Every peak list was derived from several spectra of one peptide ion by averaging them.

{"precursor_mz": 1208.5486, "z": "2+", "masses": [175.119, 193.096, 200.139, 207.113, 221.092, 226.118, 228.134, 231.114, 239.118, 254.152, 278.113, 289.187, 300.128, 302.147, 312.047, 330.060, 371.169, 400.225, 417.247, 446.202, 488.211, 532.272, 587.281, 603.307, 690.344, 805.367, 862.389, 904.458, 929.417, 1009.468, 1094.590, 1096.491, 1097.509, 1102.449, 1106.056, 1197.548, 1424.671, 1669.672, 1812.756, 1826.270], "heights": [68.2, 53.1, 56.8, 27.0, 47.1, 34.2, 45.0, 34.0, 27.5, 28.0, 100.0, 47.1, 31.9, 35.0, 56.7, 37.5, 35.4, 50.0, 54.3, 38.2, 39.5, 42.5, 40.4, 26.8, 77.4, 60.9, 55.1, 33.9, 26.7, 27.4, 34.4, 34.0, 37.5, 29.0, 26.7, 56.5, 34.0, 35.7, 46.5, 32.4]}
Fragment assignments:
193.096: a(2)+
200.139: y(2)-H2O+
221.092: b(2)+
228.134: int NI
278.113: b(3)+
289.187: y(3)+
400.225: y(4)-NH3+
417.247: y(4)+
532.272: y(5)+
587.281: b(6)-NH3+
603.307: y(6)+
690.344: y(7)+
805.367: y(8)+
862.389: y(9)+
1009.468: y(10)+
1096.491: y(11)+
1097.509: y(11)+ iso1
1197.548: y(12)+
1424.671: y(14)+
Candidate sequences:
1. GYGVNISGEN[Deamidated]NITSFGN[Deamidated]SADQAAK, probability 90%
PTMs: deamidation on N10 and deamidation on N17
Theoretical neutral mass: 2415.0826 Da
Bond coverage: 13 of 23

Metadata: The specimen is from Escherichia coli. For these spectra the fragmentation method was HCD.